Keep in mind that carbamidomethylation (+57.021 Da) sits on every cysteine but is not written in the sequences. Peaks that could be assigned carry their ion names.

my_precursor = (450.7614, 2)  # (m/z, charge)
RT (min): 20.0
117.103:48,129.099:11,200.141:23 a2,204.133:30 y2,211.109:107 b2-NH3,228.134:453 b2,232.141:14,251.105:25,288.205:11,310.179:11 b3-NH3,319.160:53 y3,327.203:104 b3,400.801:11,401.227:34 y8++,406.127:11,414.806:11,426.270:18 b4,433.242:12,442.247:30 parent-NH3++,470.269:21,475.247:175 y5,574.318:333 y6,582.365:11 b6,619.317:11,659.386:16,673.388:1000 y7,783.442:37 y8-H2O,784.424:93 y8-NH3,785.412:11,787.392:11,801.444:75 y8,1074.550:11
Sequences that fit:
1. VQVVGVDGK: 0.99
Calculated monoisotopic mass: 899.5076 Da | Precursor error: +0.7 ppm | Explained intensity: 92% | Bond coverage: 6 of 8 | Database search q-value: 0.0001 | Measured neutral mass: 899.508 Da

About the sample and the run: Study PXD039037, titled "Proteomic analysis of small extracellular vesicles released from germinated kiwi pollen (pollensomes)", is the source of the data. Species sampled: Actinidia chinensis. Recorded for this sample: material: extracellular vesicles from pollen; treatment: germinated pollen; medium: germination medium (10% sucrose, boric acid, calcium nitrate). Protease for the digest: trypsin. Measured on TripleTOF 6600.